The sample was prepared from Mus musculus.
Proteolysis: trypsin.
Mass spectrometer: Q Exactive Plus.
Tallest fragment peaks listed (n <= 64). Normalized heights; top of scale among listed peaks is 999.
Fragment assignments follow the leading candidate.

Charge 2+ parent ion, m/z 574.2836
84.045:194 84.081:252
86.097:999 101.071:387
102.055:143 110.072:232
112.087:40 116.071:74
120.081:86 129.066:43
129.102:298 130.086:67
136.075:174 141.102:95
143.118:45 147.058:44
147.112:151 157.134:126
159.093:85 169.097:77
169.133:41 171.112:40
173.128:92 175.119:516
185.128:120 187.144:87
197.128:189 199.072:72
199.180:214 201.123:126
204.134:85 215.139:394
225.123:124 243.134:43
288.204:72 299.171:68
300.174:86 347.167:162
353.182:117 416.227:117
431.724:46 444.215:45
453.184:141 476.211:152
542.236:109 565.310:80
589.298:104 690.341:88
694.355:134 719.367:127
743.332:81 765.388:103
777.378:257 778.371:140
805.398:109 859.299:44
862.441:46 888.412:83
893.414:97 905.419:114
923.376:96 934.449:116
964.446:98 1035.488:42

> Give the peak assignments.
y1 +R (175.119); y3 +GD (347.167); y4 +E (476.211); y5 +L (589.298); y6 +T (690.341); y7 +S (777.378); y8 +Q (905.419); b2 +EI (243.134); y8-NH3 (888.412); y8-H2O²⁺ (444.215); b2-H2O (225.123); b3-H2O (353.182); a1 (102.055); a2 (215.139); imm E-H2O (84.045); imm L/I (86.097); imm Q (101.071); imm R-NH3 (112.087)

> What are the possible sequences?
EIQSTLEGDR
Match probability: 99%

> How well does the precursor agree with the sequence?
The theoretical m/z is 574.2831, which gives an error of +0.8 ppm.

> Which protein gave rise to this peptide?
LLGL scribble cell polarity complex component 2 (Llgl2, Q3TJ91), residues 995 to 1004.